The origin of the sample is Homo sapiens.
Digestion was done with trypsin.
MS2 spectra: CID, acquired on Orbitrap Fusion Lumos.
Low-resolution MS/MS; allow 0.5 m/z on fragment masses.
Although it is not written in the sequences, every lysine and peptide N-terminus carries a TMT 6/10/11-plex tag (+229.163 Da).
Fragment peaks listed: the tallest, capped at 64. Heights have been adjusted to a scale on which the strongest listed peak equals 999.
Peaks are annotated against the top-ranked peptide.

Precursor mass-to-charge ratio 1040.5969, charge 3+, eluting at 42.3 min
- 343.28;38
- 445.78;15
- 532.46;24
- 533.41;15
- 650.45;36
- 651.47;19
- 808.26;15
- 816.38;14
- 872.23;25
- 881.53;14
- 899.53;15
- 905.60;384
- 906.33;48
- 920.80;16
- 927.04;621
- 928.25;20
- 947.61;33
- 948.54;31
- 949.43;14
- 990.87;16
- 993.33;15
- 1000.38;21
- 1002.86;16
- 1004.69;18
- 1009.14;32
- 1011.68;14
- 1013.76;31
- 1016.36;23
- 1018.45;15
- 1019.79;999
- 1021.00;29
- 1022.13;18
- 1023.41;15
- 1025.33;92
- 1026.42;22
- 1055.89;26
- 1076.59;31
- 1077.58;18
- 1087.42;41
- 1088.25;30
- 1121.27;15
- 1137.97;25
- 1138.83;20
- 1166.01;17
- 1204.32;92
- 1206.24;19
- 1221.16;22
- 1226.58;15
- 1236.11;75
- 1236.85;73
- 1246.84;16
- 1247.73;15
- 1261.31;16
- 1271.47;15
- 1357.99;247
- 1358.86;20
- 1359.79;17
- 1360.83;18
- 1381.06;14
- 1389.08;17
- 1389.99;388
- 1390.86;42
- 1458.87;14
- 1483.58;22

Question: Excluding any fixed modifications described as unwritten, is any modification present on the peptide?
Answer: Yes - oxidation on M10.

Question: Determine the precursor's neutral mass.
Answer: By the relation M = (m/z − 1.00728) × 3, M is 3118.769 Da.

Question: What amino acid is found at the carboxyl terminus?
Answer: That is lysine (K).

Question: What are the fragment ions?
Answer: 532.46: y2, 1019.79: y7, 1076.59: y8, 343.28: b1, 650.45: b4, 947.61: b7, 1013.76: b19-18(2+), 651.47: b4 iso1, 1077.58: y8 iso1

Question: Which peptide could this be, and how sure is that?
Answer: {"LPPLPVTPGM[+15.9949]EGAGVVIAVGEGVSDRK": "98%"}